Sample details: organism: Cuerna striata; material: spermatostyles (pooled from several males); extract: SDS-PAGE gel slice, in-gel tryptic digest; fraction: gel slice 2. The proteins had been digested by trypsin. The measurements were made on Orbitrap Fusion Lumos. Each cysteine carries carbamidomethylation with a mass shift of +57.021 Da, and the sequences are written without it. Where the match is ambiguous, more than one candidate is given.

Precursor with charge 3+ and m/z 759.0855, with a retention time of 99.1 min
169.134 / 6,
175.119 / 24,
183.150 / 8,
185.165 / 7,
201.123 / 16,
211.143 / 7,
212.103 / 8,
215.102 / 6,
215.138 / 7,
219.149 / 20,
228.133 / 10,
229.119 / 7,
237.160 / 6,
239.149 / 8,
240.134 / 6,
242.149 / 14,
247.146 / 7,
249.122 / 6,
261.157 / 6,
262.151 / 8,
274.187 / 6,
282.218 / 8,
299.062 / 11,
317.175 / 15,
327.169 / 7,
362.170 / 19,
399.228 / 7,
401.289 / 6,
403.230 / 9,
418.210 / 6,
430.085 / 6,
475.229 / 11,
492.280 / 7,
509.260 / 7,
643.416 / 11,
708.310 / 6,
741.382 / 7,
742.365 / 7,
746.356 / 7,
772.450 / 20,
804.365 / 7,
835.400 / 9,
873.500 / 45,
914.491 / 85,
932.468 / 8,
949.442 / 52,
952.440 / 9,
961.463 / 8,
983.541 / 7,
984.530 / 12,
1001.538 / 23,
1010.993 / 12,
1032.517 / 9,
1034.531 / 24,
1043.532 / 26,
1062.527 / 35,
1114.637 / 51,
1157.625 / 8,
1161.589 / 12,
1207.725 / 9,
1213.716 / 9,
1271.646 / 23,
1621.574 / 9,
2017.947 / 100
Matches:
  IQQVHNDNLVLQTELELLR | 0.99
Mods: none
Molecular formula: C99H167N29O32
Precursor mass error: +0.6 ppm
Matched intensity: 37%
Bonds covered: 10 of 18
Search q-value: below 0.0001
Protein match: Cilia- and flagella-associated protein 43 (g.10408, A0A1B6FHM7)
Position in protein: 1230-1248
Precursor neutral mass: 2274.235 Da
Residues whose order the peaks leave open: I1-Q2, Q3-D7, L11-Q12, L15-E16
Assigned peaks: 175.119 -> y1, 242.149 -> b2, 401.289 -> y3, 418.210 -> b7²⁺, 475.229 -> b8²⁺, 492.280 -> y8-H2O²⁺, 643.416 -> y5, 772.450 -> y6, 835.400 -> b7, 873.500 -> y7, 949.442 -> b8, 983.541 -> y8-H2O, 984.530 -> y8-NH3, 1034.531 -> a9, 1062.527 -> b9, 1114.637 -> y9, 1161.589 -> b10, 1213.716 -> y10